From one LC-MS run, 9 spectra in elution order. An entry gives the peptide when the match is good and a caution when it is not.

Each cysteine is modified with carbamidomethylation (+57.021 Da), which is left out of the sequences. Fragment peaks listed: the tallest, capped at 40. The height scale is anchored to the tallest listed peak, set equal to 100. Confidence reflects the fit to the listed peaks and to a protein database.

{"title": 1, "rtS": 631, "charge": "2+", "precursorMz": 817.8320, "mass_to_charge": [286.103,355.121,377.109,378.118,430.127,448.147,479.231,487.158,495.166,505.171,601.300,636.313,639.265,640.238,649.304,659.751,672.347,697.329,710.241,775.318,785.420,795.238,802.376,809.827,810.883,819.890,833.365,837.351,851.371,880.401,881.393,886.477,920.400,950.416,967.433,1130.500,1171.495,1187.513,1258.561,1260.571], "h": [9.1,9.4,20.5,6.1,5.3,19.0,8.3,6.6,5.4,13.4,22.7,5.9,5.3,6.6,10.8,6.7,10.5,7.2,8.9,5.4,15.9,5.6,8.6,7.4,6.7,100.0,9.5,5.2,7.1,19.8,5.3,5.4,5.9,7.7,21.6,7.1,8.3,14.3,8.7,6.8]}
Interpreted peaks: y11 at 1130.500, y12 at 1187.513, b4 at 448.147, b5 at 505.171, b5-18 at 487.158
Leading candidate: GCETGQGAAGECQGPR, probability 55%

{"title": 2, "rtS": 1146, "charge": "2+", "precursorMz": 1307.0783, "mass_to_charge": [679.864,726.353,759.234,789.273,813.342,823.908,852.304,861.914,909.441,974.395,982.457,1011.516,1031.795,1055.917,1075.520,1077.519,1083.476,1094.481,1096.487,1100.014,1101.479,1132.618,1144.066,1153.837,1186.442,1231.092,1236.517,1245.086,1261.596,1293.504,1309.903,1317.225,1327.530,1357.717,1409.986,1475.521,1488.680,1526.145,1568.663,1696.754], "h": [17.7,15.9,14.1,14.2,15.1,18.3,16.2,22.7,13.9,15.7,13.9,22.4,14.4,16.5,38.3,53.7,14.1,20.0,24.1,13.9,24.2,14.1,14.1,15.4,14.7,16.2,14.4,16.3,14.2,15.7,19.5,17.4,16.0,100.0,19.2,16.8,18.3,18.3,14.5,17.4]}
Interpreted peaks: -
Leading candidate: unassigned

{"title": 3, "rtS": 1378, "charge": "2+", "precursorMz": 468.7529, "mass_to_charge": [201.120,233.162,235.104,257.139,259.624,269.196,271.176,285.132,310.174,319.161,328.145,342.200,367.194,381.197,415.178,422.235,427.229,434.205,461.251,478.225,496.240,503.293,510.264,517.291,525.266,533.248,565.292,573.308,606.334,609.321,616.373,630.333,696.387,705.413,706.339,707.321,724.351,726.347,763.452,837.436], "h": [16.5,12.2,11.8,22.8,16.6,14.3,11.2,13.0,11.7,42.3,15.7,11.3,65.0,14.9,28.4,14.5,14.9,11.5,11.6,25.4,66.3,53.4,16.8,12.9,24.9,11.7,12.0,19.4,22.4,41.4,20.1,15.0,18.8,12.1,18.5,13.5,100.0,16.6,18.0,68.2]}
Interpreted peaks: y2 at 310.174, y3 at 367.194, y4 at 496.240, y5 at 609.321, y6 at 724.351, y7 at 837.436, y4-18 at 478.225, y6-18 at 706.339, y6-17 at 707.321, internal-LDL at 342.200, internal-DLEG at 415.178
Leading candidate: VLDLEGYK, probability 99%

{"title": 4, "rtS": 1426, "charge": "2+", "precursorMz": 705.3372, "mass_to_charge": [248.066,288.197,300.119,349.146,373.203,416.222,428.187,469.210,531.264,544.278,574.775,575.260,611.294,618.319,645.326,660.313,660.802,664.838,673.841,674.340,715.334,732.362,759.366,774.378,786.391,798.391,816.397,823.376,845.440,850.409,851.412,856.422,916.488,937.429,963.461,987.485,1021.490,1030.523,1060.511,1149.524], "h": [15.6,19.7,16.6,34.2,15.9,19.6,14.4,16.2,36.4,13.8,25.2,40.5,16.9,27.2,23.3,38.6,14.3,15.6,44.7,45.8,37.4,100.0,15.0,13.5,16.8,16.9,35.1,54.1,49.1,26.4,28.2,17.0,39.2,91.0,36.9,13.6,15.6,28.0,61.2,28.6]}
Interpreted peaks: -
Leading candidate: no confident match
Seems to contain ions of: RM(+15.99)QEVYNFNAINNSEIR, charge 3, m/z 705.34; its peaks: y5 at 618.319, b5 at 660.313, y6 at 732.362, b6 at 823.376, y8 at 916.488, y9 at 1030.523

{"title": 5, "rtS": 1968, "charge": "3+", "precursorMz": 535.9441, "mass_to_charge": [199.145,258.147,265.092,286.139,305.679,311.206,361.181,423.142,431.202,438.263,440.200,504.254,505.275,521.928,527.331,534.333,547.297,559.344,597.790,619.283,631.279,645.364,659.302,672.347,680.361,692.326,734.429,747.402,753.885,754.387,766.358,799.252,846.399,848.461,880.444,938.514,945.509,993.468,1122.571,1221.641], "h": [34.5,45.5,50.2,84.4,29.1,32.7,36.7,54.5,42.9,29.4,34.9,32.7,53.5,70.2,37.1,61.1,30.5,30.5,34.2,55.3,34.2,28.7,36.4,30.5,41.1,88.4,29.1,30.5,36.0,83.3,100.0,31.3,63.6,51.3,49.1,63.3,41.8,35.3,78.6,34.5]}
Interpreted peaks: y5 at 619.283, y6 at 766.358, y9 at 1122.571, y10 at 1221.641, y13^2 at 753.885, b3 at 286.139, a3 at 258.147
Leading candidate: VGEVVDKLFDLDEK, probability 85%

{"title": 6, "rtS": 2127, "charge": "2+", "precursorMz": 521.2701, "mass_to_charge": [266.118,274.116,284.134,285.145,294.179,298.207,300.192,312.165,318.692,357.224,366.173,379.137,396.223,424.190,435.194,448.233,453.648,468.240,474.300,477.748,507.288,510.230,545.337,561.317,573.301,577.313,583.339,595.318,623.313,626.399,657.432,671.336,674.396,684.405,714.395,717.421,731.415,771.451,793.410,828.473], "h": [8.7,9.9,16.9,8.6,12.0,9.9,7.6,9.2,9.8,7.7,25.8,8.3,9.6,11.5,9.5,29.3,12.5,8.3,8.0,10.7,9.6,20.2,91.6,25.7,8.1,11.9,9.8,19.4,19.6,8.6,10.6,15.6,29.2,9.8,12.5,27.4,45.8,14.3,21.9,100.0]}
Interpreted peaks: -
Leading candidate: no confident match
Seems to contain ions of: DIHSGLIGPLLICR, charge 3, m/z 521.96; its peaks: y3 at 448.233, b5 at 510.230, y4 at 561.317, b6 at 623.313, y6 at 771.451, y7 at 828.473

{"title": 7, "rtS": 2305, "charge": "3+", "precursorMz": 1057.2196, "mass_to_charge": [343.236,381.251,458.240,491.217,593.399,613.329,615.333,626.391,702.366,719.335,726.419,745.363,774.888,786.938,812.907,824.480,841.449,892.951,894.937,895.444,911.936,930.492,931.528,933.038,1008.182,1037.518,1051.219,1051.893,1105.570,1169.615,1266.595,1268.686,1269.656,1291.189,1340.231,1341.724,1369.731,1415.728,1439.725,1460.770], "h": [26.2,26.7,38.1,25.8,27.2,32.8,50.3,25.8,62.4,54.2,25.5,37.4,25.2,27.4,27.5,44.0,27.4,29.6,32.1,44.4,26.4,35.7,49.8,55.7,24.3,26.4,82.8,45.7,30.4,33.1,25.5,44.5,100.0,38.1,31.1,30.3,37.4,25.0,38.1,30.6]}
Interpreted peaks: -
Leading candidate: unknown

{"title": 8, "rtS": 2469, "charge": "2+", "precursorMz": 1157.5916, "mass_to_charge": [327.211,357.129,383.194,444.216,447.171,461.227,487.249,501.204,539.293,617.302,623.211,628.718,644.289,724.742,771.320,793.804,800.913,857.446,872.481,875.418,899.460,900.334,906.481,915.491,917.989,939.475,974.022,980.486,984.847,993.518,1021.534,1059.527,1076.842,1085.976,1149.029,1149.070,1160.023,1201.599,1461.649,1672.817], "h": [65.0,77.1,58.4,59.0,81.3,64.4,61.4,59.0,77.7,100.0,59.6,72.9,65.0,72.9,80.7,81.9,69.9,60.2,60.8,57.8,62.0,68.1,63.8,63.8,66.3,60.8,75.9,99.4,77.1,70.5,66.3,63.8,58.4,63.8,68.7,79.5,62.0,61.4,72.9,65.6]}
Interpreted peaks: -
Leading candidate: none found

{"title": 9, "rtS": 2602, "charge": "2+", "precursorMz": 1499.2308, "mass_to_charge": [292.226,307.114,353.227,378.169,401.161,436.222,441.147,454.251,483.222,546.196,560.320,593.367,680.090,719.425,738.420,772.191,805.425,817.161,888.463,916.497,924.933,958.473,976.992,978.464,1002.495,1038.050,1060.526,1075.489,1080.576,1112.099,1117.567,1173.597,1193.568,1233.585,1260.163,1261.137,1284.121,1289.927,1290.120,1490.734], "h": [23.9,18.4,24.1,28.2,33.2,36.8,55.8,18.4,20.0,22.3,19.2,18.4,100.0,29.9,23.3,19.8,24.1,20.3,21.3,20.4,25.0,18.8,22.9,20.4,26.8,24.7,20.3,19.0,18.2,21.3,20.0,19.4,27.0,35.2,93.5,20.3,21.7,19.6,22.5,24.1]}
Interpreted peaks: -
Leading candidate: none found

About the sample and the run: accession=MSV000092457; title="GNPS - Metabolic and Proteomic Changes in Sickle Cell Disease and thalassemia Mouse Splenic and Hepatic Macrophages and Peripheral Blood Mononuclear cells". The sample was taken from Mus musculus. The sample: material: spleen macrophages; health: beta-thalassemia; genotype: Hbbth3/+ (heterozygous beta1/beta2 globin deletion). Digested with trypsin. What were the spectra measured on? timsTOF Pro 2.